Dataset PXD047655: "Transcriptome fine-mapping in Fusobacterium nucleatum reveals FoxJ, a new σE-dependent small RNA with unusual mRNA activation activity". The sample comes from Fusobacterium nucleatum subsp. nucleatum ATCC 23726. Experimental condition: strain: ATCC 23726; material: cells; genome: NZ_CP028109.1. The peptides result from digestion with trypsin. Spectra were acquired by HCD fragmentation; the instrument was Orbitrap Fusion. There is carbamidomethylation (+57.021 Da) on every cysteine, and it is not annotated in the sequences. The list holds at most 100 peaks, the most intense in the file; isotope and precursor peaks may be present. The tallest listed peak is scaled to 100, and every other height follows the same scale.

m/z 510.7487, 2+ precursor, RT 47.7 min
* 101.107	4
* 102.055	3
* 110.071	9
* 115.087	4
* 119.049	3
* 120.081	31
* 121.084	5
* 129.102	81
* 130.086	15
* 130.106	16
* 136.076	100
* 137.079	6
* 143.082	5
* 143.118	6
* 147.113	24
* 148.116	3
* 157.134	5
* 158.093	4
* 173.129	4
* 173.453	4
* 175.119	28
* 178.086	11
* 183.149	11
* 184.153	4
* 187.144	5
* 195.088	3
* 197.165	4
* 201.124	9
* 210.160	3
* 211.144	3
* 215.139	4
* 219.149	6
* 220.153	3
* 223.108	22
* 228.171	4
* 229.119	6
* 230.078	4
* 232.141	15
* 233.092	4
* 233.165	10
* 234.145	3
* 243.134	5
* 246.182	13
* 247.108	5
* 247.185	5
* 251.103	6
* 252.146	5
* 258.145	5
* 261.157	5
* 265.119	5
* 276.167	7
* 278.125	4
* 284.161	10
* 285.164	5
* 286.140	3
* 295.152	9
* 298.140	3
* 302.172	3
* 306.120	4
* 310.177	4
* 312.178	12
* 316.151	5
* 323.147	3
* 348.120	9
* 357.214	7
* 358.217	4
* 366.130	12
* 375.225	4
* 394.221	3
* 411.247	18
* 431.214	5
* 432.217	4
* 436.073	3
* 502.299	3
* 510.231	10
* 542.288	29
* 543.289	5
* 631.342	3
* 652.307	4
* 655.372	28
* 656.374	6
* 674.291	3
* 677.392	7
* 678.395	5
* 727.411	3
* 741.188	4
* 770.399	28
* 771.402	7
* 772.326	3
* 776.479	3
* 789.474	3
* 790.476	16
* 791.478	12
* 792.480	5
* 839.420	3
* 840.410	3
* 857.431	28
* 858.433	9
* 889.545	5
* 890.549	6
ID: YSDLMVHR, almost certain
Chemical formula: C44H69N13O13S
Calculated mass: 1019.4859 Da
Matched intensity: 44%
Bonds covered: 7 of 7
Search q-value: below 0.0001
Protein: Ribonuclease R (rnr, D5RAL6)
Location: 558-565
Precursor neutral mass: 1019.483 Da
Order not shown by the fragments: none
Marked peaks:
- imm H, 110.071
- imm Y, 136.076
- imm Y 13C, 137.079
- y1-NH3, 158.093
- y1, 175.119
- internal-DL-CO, 201.124
- a2, 223.108
- internal-DL, 229.119
- b2-H2O, 233.092
- b2, 251.103
- y2-NH3, 295.152
- internal-SDL-H2O, 298.140
- y2, 312.178
- internal-SDL, 316.151
- b3-H2O, 348.120
- b3, 366.130
- y3-NH3, 394.221
- y3, 411.247
- y4, 542.288
- y4 13C, 543.289
- y5, 655.372
- y5 13C, 656.374
- y6, 770.399
- y6 13C, 771.402
- y7-H2O, 839.420
- y7-NH3, 840.410
- y7, 857.431
- y7 13C, 858.433